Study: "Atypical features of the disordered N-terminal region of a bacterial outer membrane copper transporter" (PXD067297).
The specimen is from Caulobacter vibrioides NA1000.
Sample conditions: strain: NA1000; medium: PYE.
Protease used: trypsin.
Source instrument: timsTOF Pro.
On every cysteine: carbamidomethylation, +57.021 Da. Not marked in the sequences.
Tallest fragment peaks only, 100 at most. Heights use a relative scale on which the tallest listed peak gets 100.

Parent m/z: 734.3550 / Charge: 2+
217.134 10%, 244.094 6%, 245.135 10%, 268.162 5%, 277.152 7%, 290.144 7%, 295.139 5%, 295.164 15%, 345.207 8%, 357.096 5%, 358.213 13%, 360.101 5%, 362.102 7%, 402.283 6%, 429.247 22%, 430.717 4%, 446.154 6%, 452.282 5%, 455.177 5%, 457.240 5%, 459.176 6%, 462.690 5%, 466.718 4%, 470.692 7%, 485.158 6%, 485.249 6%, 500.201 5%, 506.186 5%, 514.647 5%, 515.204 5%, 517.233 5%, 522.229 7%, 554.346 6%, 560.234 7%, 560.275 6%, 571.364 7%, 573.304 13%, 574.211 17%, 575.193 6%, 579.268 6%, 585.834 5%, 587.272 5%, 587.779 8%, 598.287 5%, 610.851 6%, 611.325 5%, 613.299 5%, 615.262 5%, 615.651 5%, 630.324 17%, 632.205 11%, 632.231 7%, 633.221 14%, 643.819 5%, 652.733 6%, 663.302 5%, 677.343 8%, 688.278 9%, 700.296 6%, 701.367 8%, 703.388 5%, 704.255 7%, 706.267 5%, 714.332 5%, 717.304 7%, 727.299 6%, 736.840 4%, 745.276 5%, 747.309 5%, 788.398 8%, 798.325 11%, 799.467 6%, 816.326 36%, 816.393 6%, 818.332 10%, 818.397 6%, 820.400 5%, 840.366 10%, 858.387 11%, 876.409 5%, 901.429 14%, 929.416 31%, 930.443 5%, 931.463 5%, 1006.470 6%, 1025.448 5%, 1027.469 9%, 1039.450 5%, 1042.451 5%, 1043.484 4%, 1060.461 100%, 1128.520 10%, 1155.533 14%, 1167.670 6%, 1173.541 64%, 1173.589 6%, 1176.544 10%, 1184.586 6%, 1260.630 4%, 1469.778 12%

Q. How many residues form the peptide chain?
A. Length: 14 residues.

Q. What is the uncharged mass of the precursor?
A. 1466.695 Da, calculated as (m/z − 1.00728) × 2.

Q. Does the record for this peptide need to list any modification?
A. Modifications to report: none.

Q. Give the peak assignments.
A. 1060.461 = b11+, 1173.541 = b12+, 429.247 = b4+, 630.324 = b7+, 295.164 = y2+, 1155.533 = b12-H2O+, 358.213 = b3+, 573.304 = b6+, 245.135 = b2+, 217.134 = a2+, 788.398 = a9+, 701.367 = b8+, 277.152 = y2-H2O+, 244.094 = internal GAD, 816.393 = b9+, 1042.451 = b11-H2O+, 1039.450 = y10+, 360.101 = internal DDE

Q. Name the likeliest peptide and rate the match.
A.
1. IMLAGSGADDELIY	secure, 99%

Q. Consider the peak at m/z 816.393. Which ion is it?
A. The ion observed at m/z 816.393 is b9+. It represents the first 9 residues (IMLAGSGAD), charge 1+.

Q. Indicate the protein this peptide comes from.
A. Flagellar motor switch protein FliG (fliG, Q04955), residues 327 to 340.